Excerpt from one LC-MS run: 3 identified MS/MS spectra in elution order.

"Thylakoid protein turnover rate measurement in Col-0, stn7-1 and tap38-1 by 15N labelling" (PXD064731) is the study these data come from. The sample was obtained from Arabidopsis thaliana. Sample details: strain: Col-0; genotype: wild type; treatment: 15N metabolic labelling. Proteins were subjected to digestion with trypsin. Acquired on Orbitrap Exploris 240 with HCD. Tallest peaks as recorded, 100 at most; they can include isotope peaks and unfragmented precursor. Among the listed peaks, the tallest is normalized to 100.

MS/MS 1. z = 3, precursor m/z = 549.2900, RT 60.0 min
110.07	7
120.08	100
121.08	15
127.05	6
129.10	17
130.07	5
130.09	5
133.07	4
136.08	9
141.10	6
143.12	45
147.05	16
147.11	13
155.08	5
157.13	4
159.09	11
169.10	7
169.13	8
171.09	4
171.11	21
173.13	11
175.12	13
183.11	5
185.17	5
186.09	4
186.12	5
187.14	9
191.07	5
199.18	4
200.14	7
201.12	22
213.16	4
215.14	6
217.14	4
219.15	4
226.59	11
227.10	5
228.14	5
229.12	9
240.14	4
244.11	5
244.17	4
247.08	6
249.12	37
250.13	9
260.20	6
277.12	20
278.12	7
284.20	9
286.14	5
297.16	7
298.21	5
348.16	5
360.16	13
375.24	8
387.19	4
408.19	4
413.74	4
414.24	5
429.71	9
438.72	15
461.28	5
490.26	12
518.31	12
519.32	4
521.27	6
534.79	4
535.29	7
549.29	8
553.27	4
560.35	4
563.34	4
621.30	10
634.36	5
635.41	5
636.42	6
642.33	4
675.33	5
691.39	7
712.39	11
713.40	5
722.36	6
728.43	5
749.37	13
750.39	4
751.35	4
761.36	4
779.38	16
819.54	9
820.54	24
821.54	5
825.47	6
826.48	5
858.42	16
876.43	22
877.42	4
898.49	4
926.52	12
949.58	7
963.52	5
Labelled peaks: 129.10 y1-H2O+, 130.09 y1-NH3+, 147.11 y1+, 286.14 b3+, 387.19 b4+, 408.19 y3+, 521.27 y4+, 549.29 p+++, 634.36 y5+, 963.52 y8+
Rank 1: GDLTPAQTLDLLC[+57.0215]TK
Confidence in the match: fairly confident, 90%
Calculated mass: 1644.8393 Da
Mass error: +5.4 ppm

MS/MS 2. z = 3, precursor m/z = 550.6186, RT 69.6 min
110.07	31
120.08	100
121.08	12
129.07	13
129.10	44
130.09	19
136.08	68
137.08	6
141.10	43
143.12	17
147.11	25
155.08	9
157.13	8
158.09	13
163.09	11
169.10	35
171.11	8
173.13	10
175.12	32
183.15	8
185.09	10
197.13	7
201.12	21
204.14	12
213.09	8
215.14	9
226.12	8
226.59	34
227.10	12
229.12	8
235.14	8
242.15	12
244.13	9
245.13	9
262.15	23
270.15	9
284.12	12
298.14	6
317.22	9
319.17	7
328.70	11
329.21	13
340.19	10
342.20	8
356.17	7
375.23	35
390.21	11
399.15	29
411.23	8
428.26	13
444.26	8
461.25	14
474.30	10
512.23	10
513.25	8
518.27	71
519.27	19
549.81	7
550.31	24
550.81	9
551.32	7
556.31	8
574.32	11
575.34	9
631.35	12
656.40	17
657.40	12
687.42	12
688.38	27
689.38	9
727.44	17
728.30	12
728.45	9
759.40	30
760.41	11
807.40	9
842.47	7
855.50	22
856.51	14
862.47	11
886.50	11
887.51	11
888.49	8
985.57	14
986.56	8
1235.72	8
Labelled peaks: 120.08 F immonium, 121.08 F immonium M+1, 129.07 b2+, 158.09 y1-NH3+, 175.12 y1+, 242.15 b3+, 319.17 y3+, 390.21 y4+, 461.25 y5+, 518.27 y6+, 519.27 y6+ M+1, 631.35 y7+, 688.38 y8+, 759.40 y9+, 760.41 y9+ M+1
Rank 1: GALSFAAAAMAGLGAASGR
Confidence in the match: confident, 99%
Calculated mass: 1648.8355 Da
Mass error: -0.9 ppm

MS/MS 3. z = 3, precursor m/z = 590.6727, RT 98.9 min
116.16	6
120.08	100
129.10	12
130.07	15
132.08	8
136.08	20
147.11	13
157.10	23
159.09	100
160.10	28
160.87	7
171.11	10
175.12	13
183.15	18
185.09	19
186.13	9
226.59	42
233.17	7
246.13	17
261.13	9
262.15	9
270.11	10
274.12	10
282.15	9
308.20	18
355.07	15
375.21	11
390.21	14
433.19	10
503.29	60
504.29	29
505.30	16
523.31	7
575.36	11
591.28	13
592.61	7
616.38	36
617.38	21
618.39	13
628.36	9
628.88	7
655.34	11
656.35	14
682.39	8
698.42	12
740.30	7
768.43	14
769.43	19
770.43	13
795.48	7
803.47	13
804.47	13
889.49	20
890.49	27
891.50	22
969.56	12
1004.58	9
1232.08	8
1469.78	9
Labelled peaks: 136.08 Y immonium, 157.10 a2+, 159.09 W immonium, 160.10 W immonium M+1, 175.12 y1+, 185.09 b2+, 262.15 y2+, 282.15 b3+, 308.20 int(PPL), 390.21 y3+, 503.29 y4+, 504.29 y4+ M+1, 505.30 y4+ M+2, 616.38 y5+, 617.38 y5+ M+1, 618.39 y5+ M+2, 655.34 b6+, 768.43 b7+, 889.49 y7+
Rank 1: SPPLPYLLSWLLQSR
Confidence in the match: confident, 99%
Calculated mass: 1768.9876 Da
Mass error: +4.9 ppm